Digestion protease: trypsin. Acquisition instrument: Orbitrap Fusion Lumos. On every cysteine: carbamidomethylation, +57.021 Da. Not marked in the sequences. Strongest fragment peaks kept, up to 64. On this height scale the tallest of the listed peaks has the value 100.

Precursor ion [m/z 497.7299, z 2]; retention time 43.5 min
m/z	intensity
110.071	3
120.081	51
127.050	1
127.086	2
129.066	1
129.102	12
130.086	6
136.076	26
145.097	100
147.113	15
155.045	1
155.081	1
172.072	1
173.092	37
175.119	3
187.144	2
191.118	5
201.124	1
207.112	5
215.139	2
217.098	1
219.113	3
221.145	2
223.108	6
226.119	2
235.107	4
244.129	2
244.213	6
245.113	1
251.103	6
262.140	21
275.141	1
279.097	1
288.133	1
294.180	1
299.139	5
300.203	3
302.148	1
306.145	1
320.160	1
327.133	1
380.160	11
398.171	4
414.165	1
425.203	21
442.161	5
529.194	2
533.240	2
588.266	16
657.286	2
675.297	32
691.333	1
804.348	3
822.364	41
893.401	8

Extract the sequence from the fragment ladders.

The precursor m/z of 497.7299 at charge 2+ translates to a neutral mass of 993.445 Da.

Reading from the C-terminal end, the y series starts at water plus a proton (19.018):
y1 147.113: +128.095 = K
y2 262.140: +115.027 = D
y3 425.203: +163.063 = Y
y4 588.266: +163.063 = Y
y5 675.297: +87.031 = S
y6 822.364: +147.067 = F
y7 893.401: +71.037 = A
From the final y ion to the full peptide (MH+): 101.05 = T

The b ladder begins at 1.007 (a proton) and is read from the N-terminus:
b2 173.092: +172.085 = a gap that may be A + T (this step gives no order)
b3 320.160: +147.068 = F

Answer: the peptide is TAFSYYDK, with calculated mass 993.444 Da.

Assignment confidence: 99%
Ion assignments: 120.08 [imm. F] | 129.10 [y1-H2O] | 130.09 [y1-NH3] | 136.08 [imm. Y] | 145.10 [a2] | 147.11 [y1] | 155.08 [b2-H2O] | 173.09 [b2] | 191.12 [int(AF-CO)] | 207.11 [int(FS-CO)] | 217.10 [int(FS-H2O)] | 219.11 [int(AF)] | 223.11 [int(SY-CO)] | 235.11 [int(FS)] | 244.13 [y2-H2O] | 245.11 [y2-NH3] | 251.10 [int(SY)] | 262.14 [y2] | 279.10 [int(YD)] | 288.13 [int(AFS-H2O)] | 299.14 [int(YY-CO)] | 302.15 [b3-H2O] | 306.15 [int(AFS)] | 320.16 [b3] | 327.13 [int(YY)] | 380.16 [int(FSY-H2O)] | 398.17 [int(FSY)] | 414.17 [int(SYY)] | 425.20 [y3] | 442.16 [int(YYD)] | 529.19 [int(SYYD)] | 588.27 [y4] | 657.29 [y5-H2O] | 675.30 [y5] | 822.36 [y6] | 893.40 [y7]